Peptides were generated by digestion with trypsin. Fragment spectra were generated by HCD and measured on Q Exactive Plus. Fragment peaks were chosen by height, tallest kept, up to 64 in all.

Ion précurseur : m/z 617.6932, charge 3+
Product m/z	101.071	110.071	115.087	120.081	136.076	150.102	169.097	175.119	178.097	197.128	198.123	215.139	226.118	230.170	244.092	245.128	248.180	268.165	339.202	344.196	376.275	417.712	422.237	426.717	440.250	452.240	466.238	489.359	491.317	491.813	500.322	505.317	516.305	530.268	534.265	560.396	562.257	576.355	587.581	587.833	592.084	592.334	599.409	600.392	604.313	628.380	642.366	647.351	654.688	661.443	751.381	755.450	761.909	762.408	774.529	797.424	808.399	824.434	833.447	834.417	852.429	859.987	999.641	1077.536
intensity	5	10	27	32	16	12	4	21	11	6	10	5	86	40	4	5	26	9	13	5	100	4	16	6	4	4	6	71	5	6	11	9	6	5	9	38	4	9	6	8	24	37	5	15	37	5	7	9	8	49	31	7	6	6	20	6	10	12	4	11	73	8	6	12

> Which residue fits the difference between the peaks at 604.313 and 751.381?
They sit 147.068 apart, and that matches phenylalanine (F) (residue mass 147.068).

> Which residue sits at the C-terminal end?
K, that is, lysine.

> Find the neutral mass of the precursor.
Neutral mass: 1850.058 Da; formula: (m/z − 1.00728) × 3.

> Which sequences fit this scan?
[TMT6plex]-GTTDFTPQLTALK[TMT6plex]
Probability: 0.99

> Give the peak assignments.
- 101.07: imm Q
- 120.08: imm F
- 197.13: LT-H2O internal
- 198.12: PQ-CO internal
- 215.14: LT internal
- 226.12: PQ internal
- 230.17: cleaved tag
- 339.20: PQL internal
- 376.28: y1
- 440.25: TPQL internal
- 489.36: y2
- 491.32: y7-H2O++
- 491.81: y7-NH3++
- 500.32: y7++
- 560.40: y3
- 604.31: b4
- 661.44: y4
- 751.38: b5
- 774.53: y5
- 824.43: a6
- 834.42: b6-H2O
- 852.43: b6
- 999.64: y7
- 1077.54: b8

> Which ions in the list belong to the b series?
b4, b5, b6 and b8.

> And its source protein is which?
Branched-chain amino acid ABC transporter substrate-binding protein (E8L03_05720, A0ABX6NFS6), residues 208 to 220; number of other genes with the same peptide: 1.

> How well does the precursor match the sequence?
The deviation from the calculated m/z of 617.6924 is +1.2 ppm.